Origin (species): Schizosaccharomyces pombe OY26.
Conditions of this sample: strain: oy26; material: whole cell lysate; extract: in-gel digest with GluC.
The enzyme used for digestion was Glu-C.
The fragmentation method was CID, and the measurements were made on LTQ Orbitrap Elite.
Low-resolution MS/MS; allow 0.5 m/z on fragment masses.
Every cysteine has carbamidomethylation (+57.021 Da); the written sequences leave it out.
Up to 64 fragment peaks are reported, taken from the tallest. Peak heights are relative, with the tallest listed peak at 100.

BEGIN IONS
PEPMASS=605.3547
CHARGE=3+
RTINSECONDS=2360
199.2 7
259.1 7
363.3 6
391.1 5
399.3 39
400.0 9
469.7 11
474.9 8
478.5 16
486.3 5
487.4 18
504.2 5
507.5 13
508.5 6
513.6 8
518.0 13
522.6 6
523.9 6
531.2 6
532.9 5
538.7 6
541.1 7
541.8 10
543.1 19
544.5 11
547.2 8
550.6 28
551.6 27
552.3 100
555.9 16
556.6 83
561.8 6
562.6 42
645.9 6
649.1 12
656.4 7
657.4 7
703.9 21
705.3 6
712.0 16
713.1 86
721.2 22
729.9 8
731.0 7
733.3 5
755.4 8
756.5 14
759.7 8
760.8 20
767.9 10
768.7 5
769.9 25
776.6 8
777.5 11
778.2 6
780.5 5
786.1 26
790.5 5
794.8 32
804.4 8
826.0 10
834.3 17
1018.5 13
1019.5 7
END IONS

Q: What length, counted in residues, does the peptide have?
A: It contains 15 residues.

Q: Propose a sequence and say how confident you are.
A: LIEKIDRRSGKKIEE
How sure: near certain, 99%
Could also be: none close

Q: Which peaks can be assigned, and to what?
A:
m/z 790.5: y7+
m/z 552.3: y9++ +RR
m/z 729.9: y12++ +KID
m/z 794.8: y13++ +E
m/z 649.1: b11++
m/z 713.1: b12++ +K
m/z 769.9: b13++ +I
m/z 834.3: b14++ +E
m/z 259.1: y2-H2O+
m/z 703.9: b12-H2O++
m/z 199.2: a2+
m/z 556.6: b9++ or b14+++

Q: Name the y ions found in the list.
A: y7, y9, y12 and y13.

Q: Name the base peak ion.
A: m/z 552.3 represents y9++, namely the last 9 residues (RRSGKKIEE), charge 2+.

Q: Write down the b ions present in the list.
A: b11, b12, b13 and b14.